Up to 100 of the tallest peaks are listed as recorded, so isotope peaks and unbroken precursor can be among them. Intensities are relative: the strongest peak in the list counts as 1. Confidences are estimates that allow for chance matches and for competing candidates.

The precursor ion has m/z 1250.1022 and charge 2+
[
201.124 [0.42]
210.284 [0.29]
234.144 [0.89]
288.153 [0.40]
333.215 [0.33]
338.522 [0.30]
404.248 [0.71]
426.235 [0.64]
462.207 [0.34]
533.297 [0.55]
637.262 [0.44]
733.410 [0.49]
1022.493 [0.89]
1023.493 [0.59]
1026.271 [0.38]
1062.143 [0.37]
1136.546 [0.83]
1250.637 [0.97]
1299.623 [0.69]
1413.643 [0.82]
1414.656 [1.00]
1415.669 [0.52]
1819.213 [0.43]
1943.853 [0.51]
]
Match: LSLSGVNDSNVDYLC[Carbamidomethyl]ESLEAVSK
Confidence in the match: 0.90
Modifications: carbamidomethylation on C15 | Elemental formula: C105H171N27O41S | Bond coverage: 8 of 22 | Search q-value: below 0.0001 | Measured neutral mass: 2498.190 Da | Residues whose order the peaks leave open: L1-S2, L3-V11, D12-L14, C15-E16, S17-L18, S22-K23
Ion assignments:
1414.656 y12 isotope
1022.493 y9
234.144 y2
1413.643 y12
404.248 y4
1023.493 y9 isotope
533.297 y5
1415.669 y12 2nd isotope
733.410 y7
201.124 b2
333.215 y3

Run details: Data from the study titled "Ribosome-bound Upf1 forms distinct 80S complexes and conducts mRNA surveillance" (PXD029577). The material is from Saccharomyces cerevisiae. RNase I-digested lysates; anti-FLAG immunopurification of ribosomes; sucrose cushion pelleting; short SDS-PAGE, in-gel trypsin digestion; nanoLC C18 reversed-phase, 60 min gradient; data-dependent HCD MS/MS on Orbitrap Fusion Lumos or Q Exactive. Conditions of this sample: method: Orbitrap Fusion Lumos, C-terminal FLAG tag dataset. Cleaved with trypsin.